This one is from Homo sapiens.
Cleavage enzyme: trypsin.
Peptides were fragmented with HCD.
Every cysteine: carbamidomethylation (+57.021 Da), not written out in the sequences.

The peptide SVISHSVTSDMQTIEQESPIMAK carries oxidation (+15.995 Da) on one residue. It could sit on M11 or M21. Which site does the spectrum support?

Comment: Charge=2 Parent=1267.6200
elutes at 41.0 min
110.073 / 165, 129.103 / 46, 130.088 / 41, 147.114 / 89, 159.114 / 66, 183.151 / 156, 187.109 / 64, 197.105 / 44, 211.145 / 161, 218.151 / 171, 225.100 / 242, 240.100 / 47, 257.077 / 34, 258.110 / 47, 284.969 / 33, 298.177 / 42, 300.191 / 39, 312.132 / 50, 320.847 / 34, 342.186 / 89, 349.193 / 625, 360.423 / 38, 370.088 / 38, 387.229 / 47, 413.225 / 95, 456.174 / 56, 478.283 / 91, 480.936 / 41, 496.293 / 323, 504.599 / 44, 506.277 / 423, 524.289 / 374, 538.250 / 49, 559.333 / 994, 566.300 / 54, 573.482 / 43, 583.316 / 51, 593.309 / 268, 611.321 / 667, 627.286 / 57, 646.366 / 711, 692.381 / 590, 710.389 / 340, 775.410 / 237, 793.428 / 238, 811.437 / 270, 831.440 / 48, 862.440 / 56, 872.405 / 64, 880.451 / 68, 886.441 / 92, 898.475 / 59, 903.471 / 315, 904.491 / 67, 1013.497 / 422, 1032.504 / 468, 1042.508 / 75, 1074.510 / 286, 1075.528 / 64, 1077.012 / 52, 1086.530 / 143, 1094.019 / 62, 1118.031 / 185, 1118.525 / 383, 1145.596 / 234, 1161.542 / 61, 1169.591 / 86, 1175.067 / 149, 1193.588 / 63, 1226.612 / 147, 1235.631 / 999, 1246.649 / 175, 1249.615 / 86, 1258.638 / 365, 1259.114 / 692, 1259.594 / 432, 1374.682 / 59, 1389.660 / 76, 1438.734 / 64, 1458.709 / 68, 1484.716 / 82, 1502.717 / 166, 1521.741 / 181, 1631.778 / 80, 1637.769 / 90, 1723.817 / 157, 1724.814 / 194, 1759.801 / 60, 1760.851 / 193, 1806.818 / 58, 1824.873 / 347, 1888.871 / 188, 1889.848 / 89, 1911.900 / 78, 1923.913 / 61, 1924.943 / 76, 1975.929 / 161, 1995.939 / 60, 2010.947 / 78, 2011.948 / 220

y3 at 349.193, y5 at 559.333 and y6 at 646.366 can be matched with the modification on M11, but not with it on M21. The modification resides on M11; written in full, SVISHSVTSDM(+15.99)QTIEQESPIMAK.

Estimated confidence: secure, 99%
Fragment assignments:
mz,ion
110.073,immonium H
129.103,y1-H2O
130.088,y1-NH3
147.114,y1
159.114,a2
183.151,int(PI-CO)
187.109,b2
197.105,int(SH-CO)
211.145,int(PI)
218.151,y2
225.100,int(SH)
240.100,int(EQ-H2O)
258.110,int(EQ)
298.177,int(SPI)
300.191,b3
312.132,int(SHS)
342.186,int(PIM)
349.193,y3
387.229,b4
413.225,int(PIMA)
496.293,a5
506.277,b5-H2O
524.289,b5
559.333,y5
593.309,b6-H2O
611.321,b6
646.366,y6
692.381,b7-H2O
710.389,b7
775.410,y7
793.428,b8-H2O
811.437,b8
880.451,b9-H2O
886.441,y8-NH3
898.475,b9
903.471,y8
1013.497,b10
1032.504,y9
1042.508,y19-CH4SO 2+
1074.510,y19 2+
1118.031,y20 2+
1118.525,y20 2+ 13C
1145.596,y10
1246.649,y11
1258.638,parent-H2O 2+
1259.114,parent-NH3 2+
1374.682,y12
1389.660,b13
1438.734,b14-CH4SO
1484.716,b14-H2O
1502.717,b14
1521.741,y13
1631.778,b15
1723.817,y15
1724.814,y15 13C
1759.801,b16
1760.851,y16-CH4SO
1806.818,y16-H2O
1824.873,y16
1888.871,b17
1911.900,b18-CH4SO
1923.913,y17
1975.929,b18
2010.947,y18